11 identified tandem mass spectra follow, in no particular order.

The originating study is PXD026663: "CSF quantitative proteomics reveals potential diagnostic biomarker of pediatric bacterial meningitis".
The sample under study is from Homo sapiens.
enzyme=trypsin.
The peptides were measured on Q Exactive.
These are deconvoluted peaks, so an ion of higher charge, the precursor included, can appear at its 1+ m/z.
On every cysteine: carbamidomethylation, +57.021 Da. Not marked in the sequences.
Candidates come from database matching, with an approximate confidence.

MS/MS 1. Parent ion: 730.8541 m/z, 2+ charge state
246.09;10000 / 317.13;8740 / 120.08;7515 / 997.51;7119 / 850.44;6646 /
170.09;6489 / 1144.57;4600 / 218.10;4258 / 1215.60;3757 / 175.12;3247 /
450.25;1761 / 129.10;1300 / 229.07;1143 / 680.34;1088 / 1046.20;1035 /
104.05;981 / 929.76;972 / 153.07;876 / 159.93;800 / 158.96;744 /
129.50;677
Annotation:
y1 +R: 175.12
y3 +FQ: 450.25
y5 +TE: 680.34
y7 +GL: 850.44
y8 +F: 997.51
y9 +F: 1144.57
y10 +A: 1215.60
b2 +NM: 246.09
b3 +A: 317.13
b2-NH3: 229.07
a2: 218.10
imm. M: 104.05
imm. F: 120.08
Likeliest peptide: NMAFFGLTEFQR
Confidence in the match: 99%
Calculated monoisotopic mass: 1459.6918 Da
Precursor error: +1.2 ppm
Share of listed intensity explained: 83%

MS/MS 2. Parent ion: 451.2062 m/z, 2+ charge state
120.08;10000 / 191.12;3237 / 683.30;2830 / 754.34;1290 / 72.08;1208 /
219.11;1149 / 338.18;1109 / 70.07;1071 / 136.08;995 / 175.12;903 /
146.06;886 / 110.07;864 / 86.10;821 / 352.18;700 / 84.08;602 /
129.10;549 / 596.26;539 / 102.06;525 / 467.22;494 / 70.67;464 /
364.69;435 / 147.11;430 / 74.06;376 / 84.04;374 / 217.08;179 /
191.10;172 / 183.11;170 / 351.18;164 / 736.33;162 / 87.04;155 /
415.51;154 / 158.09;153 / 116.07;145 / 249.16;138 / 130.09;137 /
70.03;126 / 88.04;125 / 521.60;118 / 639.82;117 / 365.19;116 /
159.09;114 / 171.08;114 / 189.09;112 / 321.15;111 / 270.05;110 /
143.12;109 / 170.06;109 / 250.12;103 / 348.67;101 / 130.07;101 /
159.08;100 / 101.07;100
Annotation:
y1 +R: 175.12
y2 +Y: 338.18
y3 +E: 467.22
y4 +E: 596.26
y5 +S: 683.30
y6 +A: 754.34
b2 +FA: 219.11
y1-NH3: 158.09
y2-NH3: 321.15
y6-H2O: 736.33
a2: 191.12
internal AS: 159.08
internal SE-CO: 189.09
internal SE: 217.08
imm. E-H2O: 84.04
imm. E: 102.06
imm. F: 120.08
imm. Y: 136.08
Likeliest peptide: FASEEYR
Confidence in the match: 99%
Calculated monoisotopic mass: 900.3977 Da
Precursor error: +0.1 ppm
Share of listed intensity explained: 68%

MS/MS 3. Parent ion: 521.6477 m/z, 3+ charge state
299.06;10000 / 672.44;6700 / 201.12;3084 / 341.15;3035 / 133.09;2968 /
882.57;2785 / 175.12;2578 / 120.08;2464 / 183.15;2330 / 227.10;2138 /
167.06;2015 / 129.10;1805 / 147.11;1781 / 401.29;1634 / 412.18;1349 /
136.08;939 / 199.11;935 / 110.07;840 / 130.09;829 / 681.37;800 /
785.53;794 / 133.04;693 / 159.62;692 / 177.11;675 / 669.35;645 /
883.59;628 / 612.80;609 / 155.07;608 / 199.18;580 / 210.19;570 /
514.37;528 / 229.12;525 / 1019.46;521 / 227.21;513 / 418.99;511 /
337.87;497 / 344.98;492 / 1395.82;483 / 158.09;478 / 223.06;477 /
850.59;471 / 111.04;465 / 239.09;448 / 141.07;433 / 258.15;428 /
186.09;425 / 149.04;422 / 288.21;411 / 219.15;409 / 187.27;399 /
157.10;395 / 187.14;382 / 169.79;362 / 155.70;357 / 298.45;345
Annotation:
y1 +R: 175.12
y2 +L: 288.21
y3 +L: 401.29
y4 +L: 514.37
y6 +GT: 672.44
y7 +I: 785.53
y8 +P: 882.57
b2 +VG: 157.10
b7: 681.37
y1-NH3: 158.09
a2: 129.10
internal PEN: 341.15
internal PENA: 412.18
Likeliest peptide: VGIPENAPIGTLLLR
Confidence in the match: 99%
Calculated monoisotopic mass: 1561.9192 Da
Precursor error: +1.3 ppm
Share of listed intensity explained: 34%

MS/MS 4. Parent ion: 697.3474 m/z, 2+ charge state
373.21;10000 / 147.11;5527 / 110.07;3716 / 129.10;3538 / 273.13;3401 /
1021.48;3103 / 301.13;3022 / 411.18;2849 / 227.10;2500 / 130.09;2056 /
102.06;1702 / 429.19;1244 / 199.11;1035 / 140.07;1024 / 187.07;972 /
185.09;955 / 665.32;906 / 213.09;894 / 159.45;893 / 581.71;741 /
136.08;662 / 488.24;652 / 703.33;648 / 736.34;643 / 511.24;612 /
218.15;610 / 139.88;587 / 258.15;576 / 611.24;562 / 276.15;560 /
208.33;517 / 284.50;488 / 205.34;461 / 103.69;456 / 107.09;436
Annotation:
y1 +K: 147.11
y2 +E: 276.15
y3 +P: 373.21
y4 +D: 488.24
b2 +HY: 301.13
b3 +Q: 429.19
b5 +HV: 665.32
b6 +A: 736.34
b9 +AVD: 1021.48
b9++: 511.24
y1-H2O: 129.10
y1-NH3: 130.09
y2-H2O: 258.15
b3-H2O: 411.18
a2: 273.13
internal DP-CO: 185.09
internal PE-CO: 199.11
internal DP: 213.09
internal PE: 227.10
imm. E: 102.06
imm. H: 110.07
imm. Y: 136.08
Likeliest peptide: HYQHVAAVDPEK
Confidence in the match: 99%
Calculated monoisotopic mass: 1392.6786 Da
Precursor error: +1.2 ppm
Share of listed intensity explained: 86%

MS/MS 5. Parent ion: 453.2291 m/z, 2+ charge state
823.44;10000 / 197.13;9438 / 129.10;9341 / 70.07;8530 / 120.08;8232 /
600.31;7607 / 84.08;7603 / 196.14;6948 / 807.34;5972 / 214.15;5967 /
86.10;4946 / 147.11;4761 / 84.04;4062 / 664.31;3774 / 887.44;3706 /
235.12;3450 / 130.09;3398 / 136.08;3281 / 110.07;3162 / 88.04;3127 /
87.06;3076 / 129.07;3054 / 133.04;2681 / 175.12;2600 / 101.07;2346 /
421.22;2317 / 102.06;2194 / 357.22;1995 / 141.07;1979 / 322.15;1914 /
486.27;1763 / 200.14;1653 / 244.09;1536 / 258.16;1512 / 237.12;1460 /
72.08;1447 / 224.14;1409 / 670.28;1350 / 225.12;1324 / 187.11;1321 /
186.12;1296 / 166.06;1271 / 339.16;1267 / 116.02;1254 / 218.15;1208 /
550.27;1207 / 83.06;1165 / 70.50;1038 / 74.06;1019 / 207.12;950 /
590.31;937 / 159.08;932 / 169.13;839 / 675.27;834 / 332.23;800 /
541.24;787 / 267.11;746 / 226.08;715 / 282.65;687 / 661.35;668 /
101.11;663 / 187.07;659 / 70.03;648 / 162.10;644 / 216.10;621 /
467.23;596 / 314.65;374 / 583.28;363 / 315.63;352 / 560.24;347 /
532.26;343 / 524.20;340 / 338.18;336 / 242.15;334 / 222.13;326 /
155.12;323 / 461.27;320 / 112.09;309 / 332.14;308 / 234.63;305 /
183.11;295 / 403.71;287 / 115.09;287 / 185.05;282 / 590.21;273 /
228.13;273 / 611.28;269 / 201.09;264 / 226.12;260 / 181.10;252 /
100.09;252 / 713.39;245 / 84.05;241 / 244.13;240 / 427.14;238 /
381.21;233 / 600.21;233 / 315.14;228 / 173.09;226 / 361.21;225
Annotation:
y1 +R: 175.12
y2 +M(ox): 322.15
y3 +V: 421.22
y4 +E: 550.27
y5 +N: 664.31
b2 +QI: 242.15
y2-CH4SO: 258.16
y3-CH4SO: 357.22
y4-CH4SO: 486.27
y4-H2O: 532.26
y5-CH4SO: 600.31
y6-CH4SO: 713.39
b2-H2O: 224.14
b2-NH3: 225.12
b3-H2O: 338.18
b3-NH3: 339.16
b4-H2O: 467.23
a1: 101.07
a2: 214.15
imm. V: 72.08
imm. E-H2O: 84.04
imm. L/I: 86.10
imm. N: 87.06
imm. E: 102.06
imm. R-NH3: 112.09
Likeliest peptide: QINEVM(ox)R
Confidence in the match: 99%
Calculated monoisotopic mass: 904.4437 Da
Precursor error: -0.0 ppm
Share of listed intensity explained: 29%

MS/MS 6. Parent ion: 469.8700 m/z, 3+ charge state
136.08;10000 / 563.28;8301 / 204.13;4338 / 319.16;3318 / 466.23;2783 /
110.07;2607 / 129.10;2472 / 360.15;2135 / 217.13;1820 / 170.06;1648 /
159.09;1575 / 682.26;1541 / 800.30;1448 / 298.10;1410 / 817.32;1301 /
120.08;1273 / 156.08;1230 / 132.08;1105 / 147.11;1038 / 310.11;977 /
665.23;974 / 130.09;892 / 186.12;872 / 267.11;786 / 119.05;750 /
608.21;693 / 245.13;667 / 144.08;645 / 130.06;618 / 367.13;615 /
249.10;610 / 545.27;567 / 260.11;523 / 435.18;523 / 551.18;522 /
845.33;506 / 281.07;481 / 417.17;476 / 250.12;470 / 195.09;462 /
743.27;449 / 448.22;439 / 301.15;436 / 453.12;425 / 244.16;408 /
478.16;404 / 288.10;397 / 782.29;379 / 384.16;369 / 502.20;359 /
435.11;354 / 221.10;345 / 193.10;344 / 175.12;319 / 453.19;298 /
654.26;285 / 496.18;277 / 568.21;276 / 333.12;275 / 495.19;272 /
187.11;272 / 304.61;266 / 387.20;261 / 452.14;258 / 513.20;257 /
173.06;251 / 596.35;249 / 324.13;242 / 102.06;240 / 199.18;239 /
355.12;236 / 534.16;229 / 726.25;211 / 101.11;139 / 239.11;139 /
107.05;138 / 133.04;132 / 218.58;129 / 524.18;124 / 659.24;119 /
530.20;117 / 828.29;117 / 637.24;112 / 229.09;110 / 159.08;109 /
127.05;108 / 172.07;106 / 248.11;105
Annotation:
y1 +K: 147.11
y2 +G: 204.13
y3 +D: 319.16
y4 +F: 466.23
y5 +P: 563.28
b3 +WEH: 453.19
b6 +GDG: 682.26
b7 +Y: 845.33
y1-H2O: 129.10
y1-NH3: 130.09
y2-H2O: 186.12
y2-NH3: 187.11
y3-H2O: 301.15
y4-H2O: 448.22
y5-H2O: 545.27
a6: 654.26
a7: 817.32
internal GD: 173.06
internal HG: 195.09
internal PF-CO: 217.13
internal EH-CO: 239.11
internal PF: 245.13
internal EH-H2O: 249.10
internal EH: 267.11
internal HGD: 310.11
internal EHG: 324.13
internal PFD: 360.15
internal HGDG: 367.13
internal PFDG: 417.17
imm. K: 101.11
imm. E: 102.06
imm. H: 110.07
imm. F: 120.08
imm. Y: 136.08
imm. W: 159.09
Likeliest peptide: WEHGDGYPFDGK
Confidence in the match: 99%
Calculated monoisotopic mass: 1406.5891 Da
Precursor error: -0.7 ppm
Share of listed intensity explained: 71%

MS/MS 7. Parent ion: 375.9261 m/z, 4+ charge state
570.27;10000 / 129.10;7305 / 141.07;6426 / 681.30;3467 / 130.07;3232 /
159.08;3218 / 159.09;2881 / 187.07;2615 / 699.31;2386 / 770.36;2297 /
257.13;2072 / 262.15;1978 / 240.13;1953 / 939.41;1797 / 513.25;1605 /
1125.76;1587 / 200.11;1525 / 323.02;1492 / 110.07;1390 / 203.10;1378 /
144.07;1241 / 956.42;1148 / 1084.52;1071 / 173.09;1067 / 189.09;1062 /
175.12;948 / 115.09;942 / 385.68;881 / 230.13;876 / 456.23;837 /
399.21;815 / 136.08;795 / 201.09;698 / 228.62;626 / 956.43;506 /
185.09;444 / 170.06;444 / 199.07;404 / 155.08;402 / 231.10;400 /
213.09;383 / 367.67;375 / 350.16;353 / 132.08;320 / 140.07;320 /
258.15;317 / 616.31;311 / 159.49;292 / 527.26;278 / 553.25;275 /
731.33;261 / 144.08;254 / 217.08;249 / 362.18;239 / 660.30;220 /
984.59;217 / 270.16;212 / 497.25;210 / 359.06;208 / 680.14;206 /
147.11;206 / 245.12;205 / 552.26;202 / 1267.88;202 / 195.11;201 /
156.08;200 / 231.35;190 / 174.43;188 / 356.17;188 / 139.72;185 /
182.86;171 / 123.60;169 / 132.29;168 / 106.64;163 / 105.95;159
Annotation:
y1 +R: 175.12
y2 +S: 262.15
y3 +H: 399.21
y3++: 200.11
y4 +G: 456.23
y4++: 228.62
y5 +G: 513.25
y5++: 257.13
y6 +G: 570.27
y7 +E: 699.31
y7++: 350.16
y8 +A: 770.36
y8++: 385.68
y9 +W: 956.43
y10 +K: 1084.52
y10+++: 362.18
b2 +AD: 187.07
b6: 731.33
y2-NH3: 245.12
y6-H2O: 552.26
y6-NH3: 553.25
y7-H2O: 681.30
y9-NH3: 939.41
a2: 159.08
internal AE-CO: 173.09
internal DT-CO: 189.09
internal DT-H2O: 199.07
internal AE: 201.09
internal TE-CO: 203.10
internal TE-H2O: 213.09
internal DT: 217.08
internal TE: 231.10
internal EK-H2O: 240.13
internal EK: 258.15
imm. H: 110.07
imm. W: 159.09
Likeliest peptide: ADTEKWAEGGGHSR
Confidence in the match: 99%
Calculated monoisotopic mass: 1499.6753 Da
Precursor error: -0.0 ppm
Share of listed intensity explained: 62%

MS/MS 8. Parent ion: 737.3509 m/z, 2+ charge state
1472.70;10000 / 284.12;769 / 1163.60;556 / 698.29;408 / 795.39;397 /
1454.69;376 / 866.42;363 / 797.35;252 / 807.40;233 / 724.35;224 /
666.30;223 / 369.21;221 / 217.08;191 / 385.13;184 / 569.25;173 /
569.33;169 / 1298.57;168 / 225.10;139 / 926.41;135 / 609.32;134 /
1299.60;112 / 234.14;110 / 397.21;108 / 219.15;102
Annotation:
y11: 1163.60
b7: 698.29
b8 +V: 797.35
b12: 1299.60
Likeliest peptide: M(ox)YATGTGVVRSCR
Confidence in the match: 90%
Calculated monoisotopic mass: 1472.6864 Da
Precursor error: +0.6 ppm
Share of listed intensity explained: 8%

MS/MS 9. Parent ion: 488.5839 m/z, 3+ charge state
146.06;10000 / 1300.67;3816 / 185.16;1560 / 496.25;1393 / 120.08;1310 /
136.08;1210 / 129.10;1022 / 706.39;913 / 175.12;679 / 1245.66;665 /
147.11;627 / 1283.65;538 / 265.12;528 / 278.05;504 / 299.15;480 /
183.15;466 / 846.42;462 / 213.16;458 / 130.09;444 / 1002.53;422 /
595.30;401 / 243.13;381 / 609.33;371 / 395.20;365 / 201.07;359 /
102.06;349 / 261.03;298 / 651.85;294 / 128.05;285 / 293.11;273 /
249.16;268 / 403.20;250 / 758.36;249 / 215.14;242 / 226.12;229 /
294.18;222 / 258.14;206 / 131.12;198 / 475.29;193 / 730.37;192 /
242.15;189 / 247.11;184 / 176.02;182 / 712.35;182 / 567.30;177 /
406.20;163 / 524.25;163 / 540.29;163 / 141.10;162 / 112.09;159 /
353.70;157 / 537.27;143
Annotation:
y1 +K: 147.11
y6++: 395.20
y7 +G: 846.42
y8 +R: 1002.53
y9++ +A: 537.27
y1-H2O: 129.10
y1-NH3: 130.09
b7-NH3++: 403.20
imm. R-NH3: 112.09
imm. F: 120.08
imm. Y: 136.08
Likeliest peptide: NLYARGFHDKDK
Confidence in the match: 90%
Calculated monoisotopic mass: 1462.7317 Da
Precursor error: -1.3 ppm
Share of listed intensity explained: 18%

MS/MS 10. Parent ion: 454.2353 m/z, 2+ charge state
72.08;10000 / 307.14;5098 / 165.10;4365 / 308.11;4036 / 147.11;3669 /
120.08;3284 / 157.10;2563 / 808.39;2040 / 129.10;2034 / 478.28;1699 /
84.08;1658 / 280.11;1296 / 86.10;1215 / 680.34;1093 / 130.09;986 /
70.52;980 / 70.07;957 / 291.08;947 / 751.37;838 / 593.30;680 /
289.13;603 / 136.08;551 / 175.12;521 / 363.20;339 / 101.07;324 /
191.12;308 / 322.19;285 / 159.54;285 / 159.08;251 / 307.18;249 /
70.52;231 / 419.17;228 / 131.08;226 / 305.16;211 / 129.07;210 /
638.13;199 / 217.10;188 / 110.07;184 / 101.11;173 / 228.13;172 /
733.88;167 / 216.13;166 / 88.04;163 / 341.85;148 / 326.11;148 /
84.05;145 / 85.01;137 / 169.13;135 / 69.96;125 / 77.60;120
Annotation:
y1 +R: 175.12
y2 +F: 322.19
y4 +GV: 478.28
y5 +D: 593.30
y6 +S: 680.34
y7 +A: 751.37
y8 +G: 808.39
b2 +VG: 157.10
b3 +A: 228.13
y2-NH3: 305.16
a2: 129.10
internal GA-CO: 101.07
internal GA: 129.07
internal AS-CO: 131.08
internal AS: 159.08
imm. V: 72.08
imm. D: 88.04
imm. F: 120.08
Likeliest peptide: VGASDGVFR
Confidence in the match: 99%
Calculated monoisotopic mass: 906.4559 Da
Precursor error: +0.1 ppm
Share of listed intensity explained: 47%

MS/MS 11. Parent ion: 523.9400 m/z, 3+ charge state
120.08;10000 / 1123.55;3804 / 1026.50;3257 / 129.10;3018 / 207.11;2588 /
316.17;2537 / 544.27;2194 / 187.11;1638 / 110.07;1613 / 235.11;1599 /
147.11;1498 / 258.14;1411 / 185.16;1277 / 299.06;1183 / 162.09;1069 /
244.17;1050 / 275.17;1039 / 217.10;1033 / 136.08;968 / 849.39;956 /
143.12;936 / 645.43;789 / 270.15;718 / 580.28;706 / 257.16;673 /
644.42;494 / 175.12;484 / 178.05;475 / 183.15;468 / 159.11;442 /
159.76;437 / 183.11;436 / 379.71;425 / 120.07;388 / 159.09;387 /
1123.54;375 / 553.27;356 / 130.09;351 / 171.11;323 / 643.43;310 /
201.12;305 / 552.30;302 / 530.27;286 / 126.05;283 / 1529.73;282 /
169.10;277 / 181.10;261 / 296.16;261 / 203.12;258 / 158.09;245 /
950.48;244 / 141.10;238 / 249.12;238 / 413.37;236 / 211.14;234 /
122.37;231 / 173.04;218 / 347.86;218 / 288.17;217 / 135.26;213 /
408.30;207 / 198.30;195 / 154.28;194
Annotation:
y1 +K: 147.11
y2 +Q: 275.17
y5 +PGD: 544.27
y9: 1026.50
y10 +P: 1123.55
b2 +FS: 235.11
y1-H2O: 129.10
y1-NH3: 130.09
y2-H2O: 257.16
y2-NH3: 258.14
y10-H2O++: 553.27
b2-H2O: 217.10
b3-H2O: 316.17
a2: 207.11
internal SV-CO: 159.11
internal SV-H2O: 169.10
internal LP-CO: 183.15
internal SV: 187.11
internal LP: 211.14
internal PPT: 296.16
internal PPTFH: 580.28
imm. H: 110.07
imm. F: 120.08
Likeliest peptide: FSVLPPTFHPGDQK
Confidence in the match: 90%
Calculated monoisotopic mass: 1568.7987 Da
Precursor error: -0.4 ppm
Share of listed intensity explained: 69%